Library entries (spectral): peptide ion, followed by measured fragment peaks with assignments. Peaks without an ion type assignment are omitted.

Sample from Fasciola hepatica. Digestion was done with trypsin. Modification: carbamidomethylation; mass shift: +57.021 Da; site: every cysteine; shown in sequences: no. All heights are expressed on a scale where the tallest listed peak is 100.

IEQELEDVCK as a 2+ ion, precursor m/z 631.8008
215.141, 21 (a2)
243.135, 11 (b2)
307.142, 21 (y2)
371.199, 21 (b3)
500.238, 18 (b4)
510.738, 18 (y8++)
650.280, 25 (y5)
763.364, 32 (y6)
892.415, 53 (y7)
1020.481, 74 (y8)
1149.508, 15 (y9)
1262.599, 100 (p)
Probability correct: 0.99

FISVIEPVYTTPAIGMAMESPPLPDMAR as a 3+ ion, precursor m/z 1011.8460
233.164, 6 (a2)
261.159, 6 (b2)
330.188, 7 (b3-H2O)
348.192, 4 (b3)
377.191, 6 (y3)
429.235, 3 (int SVIE)
429.253, 8 (b4-H2O)
447.265, 5 (b4)
541.281, 4 (int PAIGMA)
560.334, 6 (b5)
589.275, 20 (y5)
671.376, 8 (b6-H2O)
689.375, 6 (b6)
799.405, 6 (y7)
885.494, 4 (b8)
896.459, 100 (y8)
983.495, 24 (y9)
984.485, 5 (y19-H2O++)
1112.549, 8 (y10)
1149.611, 4 (b10)
1232.679, 7 (b11-H2O)
1243.580, 13 (y11)
1314.594, 5 (y12)
1445.668, 3 (y13)
1502.702, 4 (y14)
1531.847, 6 (b14)
1783.868, 6 (y17)
Probability correct: 0.99

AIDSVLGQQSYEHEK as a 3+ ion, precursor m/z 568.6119
157.133, 23 (a2)
185.125, 14 (b2)
213.157, 5 (int VL)
302.134, 5 (int DSV)
413.215, 10 (y3)
415.220, 4 (int IDSV)
468.243, 7 (b5-H2O)
542.254, 9 (y4)
553.247, 10 (y9++)
609.802, 10 (y10++)
659.324, 12 (y11++)
702.842, 10 (y12++)
705.316, 10 (y5)
706.331, 2 (b13-NH3++)
792.350, 16 (y6)
920.408, 14 (y7)
1030.440, 3 (y8-H2O)
1031.422, 3 (y8-NH3)
1501.706, 5 (y13-H2O)
1519.705, 100 (y13)
Probability correct: 0.99

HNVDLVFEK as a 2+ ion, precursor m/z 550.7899
110.072, 5 (immonium H)
129.102, 1 (y1-H2O)
147.111, 2 (y1)
235.083, 2 (b2-NH3)
258.142, 2 (y2-H2O)
276.151, 2 (y2)
351.175, 1 (b3)
423.223, 4 (y3)
466.199, 3 (b4)
579.296, 3 (b5)
635.366, 3 (y5)
650.363, 1 (a6)
678.358, 6 (b6)
750.406, 2 (y6)
825.427, 3 (b7)
849.469, 6 (y7)
954.467, 2 (b8)
963.524, 9 (y8)
1100.569, 100 (p)
Probability correct: 0.99

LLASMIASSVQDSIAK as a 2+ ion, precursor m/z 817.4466
199.180, 12 (a2)
227.177, 46 (b2)
298.212, 19 (b3)
367.228, 13 (b4-H2O)
385.238, 9 (b4)
418.265, 19 (y4)
498.269, 22 (b5-H2O)
516.290, 35 (b5)
611.348, 11 (b6-H2O)
629.368, 19 (b6)
661.345, 22 (y6)
682.403, 16 (b7-H2O)
700.410, 11 (b7)
847.450, 30 (y8)
934.481, 100 (y9)
955.535, 11 (b10-H2O)
1005.527, 79 (y10)
1118.622, 41 (y11)
1249.636, 19 (y12)
1336.683, 29 (y13)
1398.733, 11 (b14-H2O)
Probability correct: 0.99